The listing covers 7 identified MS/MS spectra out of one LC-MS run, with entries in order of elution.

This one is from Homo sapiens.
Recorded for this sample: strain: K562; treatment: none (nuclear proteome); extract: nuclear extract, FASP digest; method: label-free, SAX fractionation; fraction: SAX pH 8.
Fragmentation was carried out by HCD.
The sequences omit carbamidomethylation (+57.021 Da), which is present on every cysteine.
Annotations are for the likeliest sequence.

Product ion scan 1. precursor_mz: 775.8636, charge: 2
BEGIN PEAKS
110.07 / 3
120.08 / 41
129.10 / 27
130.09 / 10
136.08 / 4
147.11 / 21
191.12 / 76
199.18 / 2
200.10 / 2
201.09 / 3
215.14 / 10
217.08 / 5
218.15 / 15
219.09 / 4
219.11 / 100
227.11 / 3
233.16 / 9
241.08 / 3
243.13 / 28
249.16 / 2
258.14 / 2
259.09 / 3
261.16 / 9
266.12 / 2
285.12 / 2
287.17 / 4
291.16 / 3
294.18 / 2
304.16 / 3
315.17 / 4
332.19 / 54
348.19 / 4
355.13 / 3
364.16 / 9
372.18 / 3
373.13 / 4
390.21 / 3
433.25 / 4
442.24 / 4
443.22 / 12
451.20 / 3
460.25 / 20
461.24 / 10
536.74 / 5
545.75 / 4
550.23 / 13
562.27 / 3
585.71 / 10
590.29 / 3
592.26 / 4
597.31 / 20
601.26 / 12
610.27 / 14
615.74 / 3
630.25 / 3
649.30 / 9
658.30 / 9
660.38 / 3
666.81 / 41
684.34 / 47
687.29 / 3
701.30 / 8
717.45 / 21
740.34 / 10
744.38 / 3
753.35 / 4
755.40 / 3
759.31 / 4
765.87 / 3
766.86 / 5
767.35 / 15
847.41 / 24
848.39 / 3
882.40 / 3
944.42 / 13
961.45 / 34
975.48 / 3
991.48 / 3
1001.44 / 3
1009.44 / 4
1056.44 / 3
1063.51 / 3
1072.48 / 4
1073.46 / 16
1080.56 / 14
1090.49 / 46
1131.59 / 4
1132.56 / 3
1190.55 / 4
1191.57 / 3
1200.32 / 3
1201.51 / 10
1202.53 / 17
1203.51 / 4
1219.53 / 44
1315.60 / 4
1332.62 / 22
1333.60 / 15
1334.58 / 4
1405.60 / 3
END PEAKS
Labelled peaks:
| m/z | ion |
|---|---|
| 110.07 | Imm-H |
| 120.08 | Imm-F |
| 129.10 | y1-H2O |
| 130.09 | y1-NH3 |
| 136.08 | Imm-Y |
| 147.11 | y1 |
| 191.12 | a2 |
| 215.14 | LE-CO internal |
| 218.15 | y2 |
| 219.11 | b2 |
| 233.16 | FL-CO internal |
| 241.08 | EE-H2O internal |
| 243.13 | LE internal |
| 259.09 | EE internal |
| 261.16 | FL internal |
| 315.17 | y3-NH3 |
| 332.19 | b3 |
| 355.13 | EEN-H2O internal |
| 372.18 | LEE internal |
| 373.13 | EEN internal |
| 433.25 | a4 |
| 442.24 | y4-H2O |
| 443.22 | b4-H2O |
| 451.20 | HQNA internal |
| 460.25 | y4 |
| 461.24 | b4 |
| 536.74 | y9-H2O 2+ |
| 545.75 | y9 2+ |
| 590.29 | b5 |
| 597.31 | y5 |
| 601.26 | b10-H2O 2+ |
| 610.27 | b10 2+ |
| 658.30 | y11-NH3 2+ |
| 666.81 | y11 2+ |
| 684.34 | y6 |
| 687.29 | b6-NH3 |
| 740.34 | y12 2+ |
| 766.86 | p-H2O 2+ |
| 767.35 | p-NH3 2+ |
| 847.41 | y7 |
| 944.42 | y8-NH3 |
| 961.45 | y8 |
| 1072.48 | y9-H2O |
| 1073.46 | b9-H2O |
| 1090.49 | y9 |
| 1201.51 | b10-H2O |
| 1202.53 | b10-NH3 |
| 1219.53 | b10 |
| 1315.60 | y11-NH3 |
| 1332.62 | y11 |
| 1333.60 | b11 |
Match: AFLEENYSHQNAK [firm]
Elemental formula: C68H99N19O23
Measured neutral mass: 1549.713 Da

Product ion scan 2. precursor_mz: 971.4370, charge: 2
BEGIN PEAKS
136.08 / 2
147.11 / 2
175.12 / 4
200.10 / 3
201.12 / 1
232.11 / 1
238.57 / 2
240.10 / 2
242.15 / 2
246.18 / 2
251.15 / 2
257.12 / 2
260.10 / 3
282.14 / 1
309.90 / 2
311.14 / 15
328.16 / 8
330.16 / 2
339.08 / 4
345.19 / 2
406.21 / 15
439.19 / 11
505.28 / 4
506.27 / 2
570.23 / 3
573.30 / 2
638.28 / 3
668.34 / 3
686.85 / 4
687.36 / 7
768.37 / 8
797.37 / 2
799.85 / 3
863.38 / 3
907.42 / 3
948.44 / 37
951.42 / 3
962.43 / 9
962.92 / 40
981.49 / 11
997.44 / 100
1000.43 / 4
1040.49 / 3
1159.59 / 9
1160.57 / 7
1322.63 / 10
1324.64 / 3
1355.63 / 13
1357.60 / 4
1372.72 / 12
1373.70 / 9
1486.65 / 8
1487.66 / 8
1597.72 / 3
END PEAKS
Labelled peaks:
| m/z | ion |
|---|---|
| 136.08 | Imm-Y |
| 147.11 | y1 |
| 200.10 | b2 |
| 246.18 | y2 |
| 311.14 | b3-NH3 |
| 328.16 | b3 |
| 406.21 | y3 |
| 439.19 | b4-NH3 |
| 505.28 | y4 |
| 570.23 | b5-NH3 |
| 668.34 | y5 |
| 797.37 | y6 |
| 863.38 | y14-NH3 2+ |
| 962.43 | p-H2O 2+ |
| 962.92 | p-NH3 2+ |
| 1040.49 | y8 |
| 1486.65 | y12 |
| 1487.66 | y12 isotope |
Match: QAQQMGEEDKEYVCVK [firm]
Elemental formula: C80H128N22O30S2
Measured neutral mass: 1940.859 Da

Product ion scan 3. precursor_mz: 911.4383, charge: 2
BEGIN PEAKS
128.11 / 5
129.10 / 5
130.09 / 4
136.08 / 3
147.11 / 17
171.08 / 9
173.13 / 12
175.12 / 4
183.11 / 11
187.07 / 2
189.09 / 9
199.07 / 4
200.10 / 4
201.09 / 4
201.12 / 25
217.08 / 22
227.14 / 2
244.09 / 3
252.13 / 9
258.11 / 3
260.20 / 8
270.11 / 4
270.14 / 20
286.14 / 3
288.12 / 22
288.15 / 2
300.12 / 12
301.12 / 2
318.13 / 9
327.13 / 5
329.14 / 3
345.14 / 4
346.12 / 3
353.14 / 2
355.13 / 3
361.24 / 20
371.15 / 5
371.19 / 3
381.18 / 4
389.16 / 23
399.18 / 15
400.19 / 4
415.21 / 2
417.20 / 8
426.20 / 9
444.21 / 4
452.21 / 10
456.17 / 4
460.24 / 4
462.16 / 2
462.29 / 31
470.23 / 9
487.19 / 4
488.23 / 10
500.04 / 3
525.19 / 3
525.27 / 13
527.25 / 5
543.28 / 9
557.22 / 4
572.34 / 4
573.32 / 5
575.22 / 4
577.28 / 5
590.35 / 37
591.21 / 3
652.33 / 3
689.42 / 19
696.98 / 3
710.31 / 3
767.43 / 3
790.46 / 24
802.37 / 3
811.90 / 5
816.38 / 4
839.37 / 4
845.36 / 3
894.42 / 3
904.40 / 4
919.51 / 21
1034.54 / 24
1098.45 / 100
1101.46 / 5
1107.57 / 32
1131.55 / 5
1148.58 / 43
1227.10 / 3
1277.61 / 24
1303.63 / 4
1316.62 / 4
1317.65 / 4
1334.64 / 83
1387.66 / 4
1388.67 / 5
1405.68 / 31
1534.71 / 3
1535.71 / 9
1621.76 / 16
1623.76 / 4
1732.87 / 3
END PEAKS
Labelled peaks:
| m/z | ion |
|---|---|
| 129.10 | y1-H2O |
| 130.09 | y1-NH3 |
| 147.11 | y1 |
| 171.08 | TS-H2O internal |
| 173.13 | a2 |
| 183.11 | b2-H2O |
| 187.07 | GE internal |
| 189.09 | TS internal |
| 199.07 | SE-H2O internal |
| 201.09 | EA internal |
| 201.12 | b2 |
| 217.08 | SE internal |
| 244.09 | EN internal |
| 258.11 | EAG internal |
| 260.20 | y2 |
| 270.11 | SEA-H2O internal |
| 270.14 | b3-H2O |
| 288.12 | SEA internal |
| 300.12 | TSE-H2O internal |
| 318.13 | TSE internal |
| 345.14 | SEAG internal |
| 346.12 | DET internal |
| 361.24 | y3 |
| 399.18 | b4-H2O |
| 417.20 | b4 |
| 460.24 | a5 |
| 462.29 | y4 |
| 470.23 | b5-H2O |
| 488.23 | b5 |
| 527.25 | b6-H2O |
| 572.34 | y5-H2O |
| 573.32 | y5-NH3 |
| 590.35 | y5 |
| 689.42 | y6 |
| 790.46 | y7 |
| 802.37 | y15-H2O 2+ |
| 919.51 | y8 |
| 1034.54 | y9 |
| 1131.55 | y10-NH3 |
| 1148.58 | y10 |
| 1277.61 | y11 |
| 1316.62 | y12-H2O |
| 1334.64 | y12 |
| 1387.66 | y13-H2O |
| 1388.67 | y13-NH3 |
| 1405.68 | y13 |
| 1534.71 | y14 |
| 1621.76 | y15 |
Match: VTSEAGENDETVQTTLK [firm]
Elemental formula: C74H124N20O33
Measured neutral mass: 1820.862 Da

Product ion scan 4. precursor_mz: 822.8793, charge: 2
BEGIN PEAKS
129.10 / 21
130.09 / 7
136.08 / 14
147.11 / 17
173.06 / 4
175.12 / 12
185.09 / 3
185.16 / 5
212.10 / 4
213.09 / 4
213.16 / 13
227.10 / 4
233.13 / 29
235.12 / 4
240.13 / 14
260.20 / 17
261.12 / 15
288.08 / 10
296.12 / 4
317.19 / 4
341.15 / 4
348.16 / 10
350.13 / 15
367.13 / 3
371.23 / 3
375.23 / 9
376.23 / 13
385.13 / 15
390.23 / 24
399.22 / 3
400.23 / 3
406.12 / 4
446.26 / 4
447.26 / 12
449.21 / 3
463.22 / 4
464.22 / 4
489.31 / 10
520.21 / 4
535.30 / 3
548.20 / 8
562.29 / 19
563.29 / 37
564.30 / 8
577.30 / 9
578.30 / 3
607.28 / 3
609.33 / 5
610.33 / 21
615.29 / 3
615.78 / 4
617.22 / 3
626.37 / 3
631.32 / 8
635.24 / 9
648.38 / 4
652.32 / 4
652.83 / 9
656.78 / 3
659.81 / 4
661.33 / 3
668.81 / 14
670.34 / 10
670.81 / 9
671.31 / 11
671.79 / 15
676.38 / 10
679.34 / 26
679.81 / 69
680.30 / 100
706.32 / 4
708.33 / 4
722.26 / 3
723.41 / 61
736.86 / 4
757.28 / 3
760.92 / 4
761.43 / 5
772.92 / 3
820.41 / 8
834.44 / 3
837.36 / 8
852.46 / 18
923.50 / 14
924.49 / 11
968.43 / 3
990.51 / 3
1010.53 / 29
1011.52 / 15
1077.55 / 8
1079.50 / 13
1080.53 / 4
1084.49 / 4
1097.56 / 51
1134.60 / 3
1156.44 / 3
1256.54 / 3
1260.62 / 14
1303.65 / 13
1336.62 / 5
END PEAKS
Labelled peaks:
| m/z | ion |
|---|---|
| 129.10 | y1-H2O |
| 130.09 | y1-NH3 |
| 136.08 | Imm-Y |
| 147.11 | y1 |
| 173.06 | b2 |
| 288.08 | b3 |
| 348.16 | PYS internal |
| 367.13 | b4-H2O |
| 385.13 | b4 |
| 390.23 | y4 |
| 489.31 | y5 |
| 520.21 | a5 |
| 548.20 | b5 |
| 609.33 | y6-NH3 |
| 617.22 | b6-H2O |
| 626.37 | y6 |
| 670.34 | y13-H2O 2+ |
| 671.79 | b13 2+ |
| 679.34 | y13 2+ |
| 722.26 | b7 |
| 723.41 | y7 |
| 736.86 | y14 2+ |
| 834.44 | y8-H2O |
| 852.46 | y8 |
| 923.50 | y9 |
| 1010.53 | y10 |
| 1080.53 | y11-NH3 |
| 1097.56 | y11 |
| 1156.44 | b11 |
| 1260.62 | y12 |
Match: GDDPYSSAEPHVSGVK [firm]
Elemental formula: C70H105N19O27
Measured neutral mass: 1643.744 Da

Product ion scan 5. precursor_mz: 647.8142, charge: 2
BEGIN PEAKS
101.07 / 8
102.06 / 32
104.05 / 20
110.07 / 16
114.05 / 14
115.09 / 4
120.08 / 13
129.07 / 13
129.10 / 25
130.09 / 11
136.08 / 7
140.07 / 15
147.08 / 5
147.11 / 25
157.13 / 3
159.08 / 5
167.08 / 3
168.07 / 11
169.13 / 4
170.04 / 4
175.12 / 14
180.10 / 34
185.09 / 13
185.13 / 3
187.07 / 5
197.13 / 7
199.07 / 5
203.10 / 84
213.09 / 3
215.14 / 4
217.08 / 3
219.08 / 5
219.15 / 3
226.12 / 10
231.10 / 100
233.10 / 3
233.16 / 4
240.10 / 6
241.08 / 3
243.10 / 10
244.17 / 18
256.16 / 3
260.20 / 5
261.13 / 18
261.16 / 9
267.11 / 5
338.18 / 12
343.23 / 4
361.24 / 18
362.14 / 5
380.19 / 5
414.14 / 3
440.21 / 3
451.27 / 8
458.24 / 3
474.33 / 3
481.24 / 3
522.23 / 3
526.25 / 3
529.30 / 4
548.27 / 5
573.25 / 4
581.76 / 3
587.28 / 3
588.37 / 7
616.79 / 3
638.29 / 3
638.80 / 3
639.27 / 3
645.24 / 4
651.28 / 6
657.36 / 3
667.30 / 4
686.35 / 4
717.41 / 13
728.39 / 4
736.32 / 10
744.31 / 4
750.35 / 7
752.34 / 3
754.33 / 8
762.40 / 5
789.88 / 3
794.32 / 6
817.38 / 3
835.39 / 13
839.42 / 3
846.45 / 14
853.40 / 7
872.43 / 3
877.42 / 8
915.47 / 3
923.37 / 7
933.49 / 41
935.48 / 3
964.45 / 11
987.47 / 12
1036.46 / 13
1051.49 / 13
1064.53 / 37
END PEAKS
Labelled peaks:
| m/z | ion |
|---|---|
| 102.06 | Imm-E |
| 104.05 | Imm-M |
| 129.10 | y1-H2O |
| 130.09 | y1-NH3 |
| 147.11 | y1 |
| 203.10 | a2 |
| 213.09 | b2-H2O |
| 231.10 | b2 |
| 260.20 | y2 |
| 343.23 | y3-H2O |
| 361.24 | y3 |
| 362.14 | b3 |
| 458.24 | y8-H2O 2+ |
| 474.33 | y4 |
| 588.37 | y5 |
| 638.80 | p-H2O 2+ |
| 717.41 | y6 |
| 846.45 | y7 |
| 915.47 | y8-H2O |
| 933.49 | y8 |
| 1064.53 | y9 |
Match: TEMSEENITIK [firm]
Elemental formula: C53H91N13O22S
Measured neutral mass: 1293.614 Da

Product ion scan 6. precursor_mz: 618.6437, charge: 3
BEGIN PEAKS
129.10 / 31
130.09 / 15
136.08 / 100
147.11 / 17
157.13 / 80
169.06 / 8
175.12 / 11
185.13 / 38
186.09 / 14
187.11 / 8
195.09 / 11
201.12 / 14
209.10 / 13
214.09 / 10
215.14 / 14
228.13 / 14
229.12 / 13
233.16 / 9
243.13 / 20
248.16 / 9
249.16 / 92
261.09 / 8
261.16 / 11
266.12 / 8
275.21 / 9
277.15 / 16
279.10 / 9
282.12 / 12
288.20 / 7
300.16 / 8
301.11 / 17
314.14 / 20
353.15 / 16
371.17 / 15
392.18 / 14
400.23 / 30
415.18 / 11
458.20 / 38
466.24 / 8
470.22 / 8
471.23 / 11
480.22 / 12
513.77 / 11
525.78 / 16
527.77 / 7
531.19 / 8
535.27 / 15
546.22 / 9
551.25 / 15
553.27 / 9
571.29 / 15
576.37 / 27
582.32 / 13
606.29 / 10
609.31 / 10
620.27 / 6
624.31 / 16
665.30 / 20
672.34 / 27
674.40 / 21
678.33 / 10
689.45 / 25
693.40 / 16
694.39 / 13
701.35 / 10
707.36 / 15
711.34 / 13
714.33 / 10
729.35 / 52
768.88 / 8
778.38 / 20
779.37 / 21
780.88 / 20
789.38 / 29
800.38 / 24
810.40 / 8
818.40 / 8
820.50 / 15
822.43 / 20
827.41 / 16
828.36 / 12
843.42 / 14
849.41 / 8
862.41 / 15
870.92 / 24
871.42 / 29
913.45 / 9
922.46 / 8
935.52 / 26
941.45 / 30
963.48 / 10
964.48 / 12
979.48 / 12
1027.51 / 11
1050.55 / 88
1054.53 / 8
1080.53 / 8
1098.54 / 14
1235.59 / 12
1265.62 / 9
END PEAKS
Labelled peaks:
| m/z | ion |
|---|---|
| 136.08 | Imm-Y |
| 186.09 | y4 2+ |
| 249.16 | a2 |
| 266.12 | GHA internal |
| 277.15 | b2 |
| 282.12 | SGH internal |
| 314.14 | y3 |
| 353.15 | y4-H2O |
| 371.17 | y4 |
| 392.18 | b3 |
| 458.20 | y5 |
| 471.23 | b8 2+ |
| 480.22 | DVQH internal |
| 527.77 | b9 2+ |
| 553.27 | y6-H2O |
| 571.29 | y6 |
| 609.31 | y13-H2O 2+ |
| 711.34 | y8-H2O |
| 729.35 | y8 |
| 780.88 | y16-NH3 2+ |
| 789.38 | y16 2+ |
| 800.38 | y9 |
| 827.41 | b7 |
| 862.41 | y17-NH3 2+ |
| 870.92 | y17 2+ |
| 871.42 | y17 2+ isotope |
| 913.45 | a8 |
| 941.45 | b8 |
| 1027.51 | y11 |
| 1054.53 | b9 |
| 1080.53 | y12-H2O |
| 1098.54 | y12 |
| 1235.59 | y13 |
| 1265.62 | b12-H2O |
Match: IYDVQHANLAGTLSGHAS [firm]
Elemental formula: C80H124N24O27
Measured neutral mass: 1852.909 Da

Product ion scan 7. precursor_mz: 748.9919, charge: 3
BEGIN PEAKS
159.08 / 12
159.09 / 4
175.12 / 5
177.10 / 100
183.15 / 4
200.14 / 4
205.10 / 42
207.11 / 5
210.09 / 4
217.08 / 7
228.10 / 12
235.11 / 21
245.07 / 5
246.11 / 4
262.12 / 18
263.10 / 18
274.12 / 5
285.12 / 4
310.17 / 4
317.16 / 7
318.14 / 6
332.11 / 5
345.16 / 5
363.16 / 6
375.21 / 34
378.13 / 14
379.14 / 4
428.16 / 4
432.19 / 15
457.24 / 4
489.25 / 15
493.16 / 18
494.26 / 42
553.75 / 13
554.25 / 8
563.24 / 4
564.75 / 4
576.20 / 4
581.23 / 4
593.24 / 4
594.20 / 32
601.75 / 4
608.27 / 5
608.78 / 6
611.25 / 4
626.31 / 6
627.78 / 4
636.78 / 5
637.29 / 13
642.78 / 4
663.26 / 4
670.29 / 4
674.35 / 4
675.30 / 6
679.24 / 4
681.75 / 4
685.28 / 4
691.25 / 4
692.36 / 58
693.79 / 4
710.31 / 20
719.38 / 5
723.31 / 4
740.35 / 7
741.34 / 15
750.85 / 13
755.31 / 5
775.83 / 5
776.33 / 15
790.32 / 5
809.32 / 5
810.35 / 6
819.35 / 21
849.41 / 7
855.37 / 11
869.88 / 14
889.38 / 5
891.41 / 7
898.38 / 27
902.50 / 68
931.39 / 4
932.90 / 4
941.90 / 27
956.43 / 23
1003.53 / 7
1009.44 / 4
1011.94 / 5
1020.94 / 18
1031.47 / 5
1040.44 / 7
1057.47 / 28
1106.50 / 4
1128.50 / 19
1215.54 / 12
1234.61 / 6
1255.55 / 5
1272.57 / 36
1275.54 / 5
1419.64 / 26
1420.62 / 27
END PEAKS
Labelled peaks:
| m/z | ion |
|---|---|
| 159.08 | GT internal |
| 177.10 | a2 |
| 205.10 | b2 |
| 217.08 | TD internal |
| 228.10 | GTS-H2O internal |
| 246.11 | GTS internal |
| 262.12 | b3 |
| 345.16 | b4-H2O |
| 363.16 | b4 |
| 375.21 | y3 |
| 432.19 | b5-H2O |
| 489.25 | y4 |
| 564.75 | y10 2+ |
| 608.27 | b7 |
| 626.31 | y5 |
| 627.78 | y12-H2O 2+ |
| 636.78 | y12 2+ |
| 710.31 | y13 2+ |
| 723.31 | y6-NH3 |
| 740.35 | y6 |
| 775.83 | y14 2+ |
| 810.35 | y15-H2O 2+ |
| 819.35 | y15 2+ |
| 855.37 | y7 |
| 869.88 | y16 2+ |
| 889.38 | y17-H2O 2+ |
| 898.38 | y17 2+ |
| 932.90 | y18-H2O 2+ |
| 941.90 | y18 2+ |
| 956.43 | y8 |
| 1011.94 | y20-H2O 2+ |
| 1020.94 | y20 2+ |
| 1040.44 | y9-NH3 |
| 1057.47 | y9 |
| 1128.50 | y10 |
| 1215.54 | y11 |
| 1255.55 | y12-NH3 |
| 1272.57 | y12 |
| 1419.64 | y13 |
Match: GFGTSGTSMFGSATTDNHNPMK [firm]
Elemental formula: C93H141N27O34S2
Measured neutral mass: 2243.954 Da